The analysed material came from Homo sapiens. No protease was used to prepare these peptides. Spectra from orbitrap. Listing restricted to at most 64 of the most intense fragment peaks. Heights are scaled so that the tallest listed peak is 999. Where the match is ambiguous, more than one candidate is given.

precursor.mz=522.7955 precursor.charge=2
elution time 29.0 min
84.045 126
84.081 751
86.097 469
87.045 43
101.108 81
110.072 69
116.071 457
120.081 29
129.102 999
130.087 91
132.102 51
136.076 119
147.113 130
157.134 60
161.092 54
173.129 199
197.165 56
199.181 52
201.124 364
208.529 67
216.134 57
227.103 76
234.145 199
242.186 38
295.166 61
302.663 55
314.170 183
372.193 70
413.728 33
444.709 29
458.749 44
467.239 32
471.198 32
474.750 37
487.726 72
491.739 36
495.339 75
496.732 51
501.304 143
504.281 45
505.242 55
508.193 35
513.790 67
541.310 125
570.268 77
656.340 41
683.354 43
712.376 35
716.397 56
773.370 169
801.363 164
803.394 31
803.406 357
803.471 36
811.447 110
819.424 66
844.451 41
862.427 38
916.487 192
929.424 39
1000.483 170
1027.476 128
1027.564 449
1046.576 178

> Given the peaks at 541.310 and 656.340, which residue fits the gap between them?
With a residue mass of 115.027, aspartate (D) matches the gap of 115.030.

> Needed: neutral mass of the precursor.
1043.576 Da. Working: subtract the proton mass 1.00728 from the m/z, then multiply by 2.

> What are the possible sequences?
{"KLFDHAVSK": 0.99}

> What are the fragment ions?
[(129.10, "y1-18"), (84.08, "imm. K-17"), (86.10, "imm. L/I"), (803.41, "y7"), (234.15, "y2"), (916.49, "y8"), (147.11, "y1"), (541.31, "y5"), (811.45, "b7"), (130.09, "y1-17"), (101.11, "a1"), (110.07, "imm. H"), (513.79, "precursor-18^2"), (216.13, "y2-18"), (504.28, "b4"), (458.75, "y8^2"), (656.34, "y6"), (242.19, "b2"), (712.38, "b6"), (471.20, "int FDHA"), (120.08, "imm. F")]

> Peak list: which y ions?
y1, y2, y5, y6, y7 and y8.